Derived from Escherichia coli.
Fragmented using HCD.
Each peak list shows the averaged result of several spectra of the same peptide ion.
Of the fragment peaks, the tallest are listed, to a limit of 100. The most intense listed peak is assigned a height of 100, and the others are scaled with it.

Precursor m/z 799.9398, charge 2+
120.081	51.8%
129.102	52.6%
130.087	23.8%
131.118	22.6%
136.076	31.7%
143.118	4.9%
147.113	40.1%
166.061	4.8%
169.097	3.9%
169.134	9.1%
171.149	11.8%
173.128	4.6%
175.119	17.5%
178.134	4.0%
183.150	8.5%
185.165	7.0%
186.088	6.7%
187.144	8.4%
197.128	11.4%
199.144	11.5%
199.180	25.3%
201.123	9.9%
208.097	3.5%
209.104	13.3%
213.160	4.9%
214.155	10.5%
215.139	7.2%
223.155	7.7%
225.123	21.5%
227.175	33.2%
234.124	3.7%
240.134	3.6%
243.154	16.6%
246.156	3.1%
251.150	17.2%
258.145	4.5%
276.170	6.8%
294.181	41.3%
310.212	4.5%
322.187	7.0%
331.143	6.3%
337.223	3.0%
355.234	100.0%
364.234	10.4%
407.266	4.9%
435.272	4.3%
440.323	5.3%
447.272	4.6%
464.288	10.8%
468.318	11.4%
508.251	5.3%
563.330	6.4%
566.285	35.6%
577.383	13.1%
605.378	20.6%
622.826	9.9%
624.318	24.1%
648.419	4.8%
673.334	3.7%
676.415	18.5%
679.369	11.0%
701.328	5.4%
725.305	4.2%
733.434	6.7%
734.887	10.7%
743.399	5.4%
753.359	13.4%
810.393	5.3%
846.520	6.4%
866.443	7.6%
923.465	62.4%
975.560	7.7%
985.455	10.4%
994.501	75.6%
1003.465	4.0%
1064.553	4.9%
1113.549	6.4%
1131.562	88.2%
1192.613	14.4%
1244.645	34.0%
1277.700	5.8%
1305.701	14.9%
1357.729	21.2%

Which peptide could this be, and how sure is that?
IQIIHAGLEC[+57.0215]GLFK (prob. 0.99)

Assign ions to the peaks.
  147.113 y1
  294.181 y2
  407.266 y3
  464.288 y4
  624.318 y5
  753.359 y6
  866.443 y7
  923.465 y8
  994.501 y9
  1131.562 y10
  566.285 y10++
  1244.645 y11
  622.826 y11++
  1357.729 y12
  679.369 y12++
  743.399 y13++
  355.234 b3
  468.318 b4
  605.378 b5
  676.415 b6
  733.434 b7
  846.520 b8
  975.560 b9
  1192.613 b11
  1305.701 b12
  129.102 y1-H2O
  130.087 y1-NH3
  276.170 y2-H2O
  1113.549 y10-H2O
  734.887 y13-NH3++
  225.123 b2-NH3
  337.223 b3-H2O
  214.155 a2
  440.323 a4
  577.383 a5
  648.419 a6
  1277.700 a12
  199.180 int. II-CO
  209.104 int. HA
  223.155 int. IH-CO
  227.175 int. II
  251.150 int. IH
  322.187 int. IHA
  331.143 int. C[+57.0215]GL
  364.234 int. IIH
  435.272 int. IIHA
  120.081 imm. F

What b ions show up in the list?
b3, b4, b5, b6, b7, b8, b9, b11 and b12.

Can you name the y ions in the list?
y1, y2, y3, y4, y5, y6, y7, y8, y9, y10, y11, y12 and y13.